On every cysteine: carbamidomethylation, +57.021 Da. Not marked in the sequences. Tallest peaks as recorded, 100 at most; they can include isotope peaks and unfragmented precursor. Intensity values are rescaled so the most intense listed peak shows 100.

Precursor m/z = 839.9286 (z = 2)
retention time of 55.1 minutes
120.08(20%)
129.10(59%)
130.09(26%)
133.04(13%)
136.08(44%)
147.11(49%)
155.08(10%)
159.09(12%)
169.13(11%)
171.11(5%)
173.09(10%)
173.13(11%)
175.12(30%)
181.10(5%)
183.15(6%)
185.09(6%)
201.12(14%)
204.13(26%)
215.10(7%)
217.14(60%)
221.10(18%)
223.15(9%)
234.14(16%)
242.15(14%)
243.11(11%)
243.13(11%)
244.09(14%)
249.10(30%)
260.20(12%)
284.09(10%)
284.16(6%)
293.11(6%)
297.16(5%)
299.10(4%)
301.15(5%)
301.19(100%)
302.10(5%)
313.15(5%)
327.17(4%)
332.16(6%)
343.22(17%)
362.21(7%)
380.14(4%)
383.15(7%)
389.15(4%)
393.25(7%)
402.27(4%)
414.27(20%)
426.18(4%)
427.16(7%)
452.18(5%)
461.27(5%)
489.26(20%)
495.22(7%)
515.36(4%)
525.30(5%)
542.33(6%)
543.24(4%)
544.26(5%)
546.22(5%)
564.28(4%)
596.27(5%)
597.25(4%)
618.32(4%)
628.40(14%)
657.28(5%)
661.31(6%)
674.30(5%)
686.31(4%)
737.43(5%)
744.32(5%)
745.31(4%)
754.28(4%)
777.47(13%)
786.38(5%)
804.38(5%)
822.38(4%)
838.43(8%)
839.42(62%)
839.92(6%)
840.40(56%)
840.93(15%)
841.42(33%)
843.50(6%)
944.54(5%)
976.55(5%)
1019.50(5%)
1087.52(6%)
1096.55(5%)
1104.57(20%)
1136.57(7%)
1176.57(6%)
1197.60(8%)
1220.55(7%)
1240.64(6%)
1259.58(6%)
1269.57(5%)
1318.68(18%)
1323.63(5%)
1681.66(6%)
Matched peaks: 129.10: y1-H2O, 130.09: y1-NH3, 133.04: immonium C(cam), 147.11: y1, 204.13: y2, 217.14: a2, 284.16: y3-NH3, 301.19: y3, 332.16: b3, 414.27: y4, 525.30: y5-NH3, 542.33: y5, 843.50: y8, 944.54: y9, 1104.57: y10
Hits: {"MLSSGVCTSTIQLPGK": "99%"}
Theoretical neutral mass: 1677.8430 Da

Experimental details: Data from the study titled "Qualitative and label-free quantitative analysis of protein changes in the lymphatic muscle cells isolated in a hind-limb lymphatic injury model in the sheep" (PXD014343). Origin (species): Ovis aries. Sample details: material: primary lymphatic muscle cells (cultured); medium: DMEM high glucose with 10% fetal bovine serum; pooling: cells pooled from three sheep by leg of origin. Protein digestion was performed with trypsin. Instrument = Q Exactive.